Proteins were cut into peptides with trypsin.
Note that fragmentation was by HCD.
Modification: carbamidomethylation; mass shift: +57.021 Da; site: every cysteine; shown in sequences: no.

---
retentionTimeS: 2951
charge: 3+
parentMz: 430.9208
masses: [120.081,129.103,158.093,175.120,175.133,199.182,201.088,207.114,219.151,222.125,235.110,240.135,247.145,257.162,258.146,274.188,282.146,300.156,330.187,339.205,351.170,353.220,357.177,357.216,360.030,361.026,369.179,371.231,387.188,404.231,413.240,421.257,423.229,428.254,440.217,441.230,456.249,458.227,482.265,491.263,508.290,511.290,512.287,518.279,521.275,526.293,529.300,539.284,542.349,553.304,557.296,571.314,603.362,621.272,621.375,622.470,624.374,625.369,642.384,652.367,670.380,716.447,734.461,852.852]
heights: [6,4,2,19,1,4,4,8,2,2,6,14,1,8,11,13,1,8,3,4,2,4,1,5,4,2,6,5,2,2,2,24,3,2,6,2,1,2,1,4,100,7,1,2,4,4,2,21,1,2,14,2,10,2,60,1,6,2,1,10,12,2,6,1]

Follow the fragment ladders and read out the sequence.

The precursor is at m/z 430.9208, its charge is 3+, and its neutral mass is 1289.741 Da.

y series read C-terminus first; origin at water plus a proton (19.018):
y1 175.120: +156.102 = R
y2 274.188: +99.068 = V
y3 421.257: +147.069 = F
y4 508.290: +87.033 = S
y5 621.375: +113.085 = L/I
y6 734.461: +113.086 = L/I
Going from the last y ion to the whole peptide (MH+): 556.29 = a gap (residues unknown)

Starting from a proton (1.007), the b series reads from the N-terminus:
b2 258.146: +257.139 = a gap consistent with E + K, or R + T
b3 387.188: +129.042 = E
b4 458.227: +71.039 = A
b5 557.296: +99.069 = V
b6 670.380: +113.084 = L/I

Putting the steps together: {257.139}EAVLLSFVR. This is not a full sequence. Read L as L or I.

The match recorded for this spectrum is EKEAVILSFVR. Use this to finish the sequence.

EK accounts for the 257.139 gap (calc. 257.138).
Its calculated mass is 1289.734 Da, and the precursor gives 1289.741.

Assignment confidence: 99%
Matched peaks:
508.290 y(4)
621.375 y(5)
421.257 y(3)
539.284 b(5)-18
175.120 y(1)
557.296 b(5)
240.135 b(2)-18
274.188 y(2)
670.380 b(6)
258.146 b(2)
652.367 b(6)-18
603.362 y(5)-18
207.114 internal-SF-28
300.156 internal-EAV
257.162 y(2)-17
120.081 imm. F
440.217 b(4)-18
369.179 b(3)-18
235.110 internal-SF
734.461 y(6)
201.088 internal-EA
491.263 y(4)-17
387.188 b(3)
428.254 internal-KEAV
716.447 y(6)-18
413.240 internal-EAVI
458.227 b(4)
529.300 a(5)
404.231 y(3)-17
158.093 y(1)-17
219.151 internal-FV-28
642.384 a(6)
282.146 internal-EAV-18
247.145 internal-FV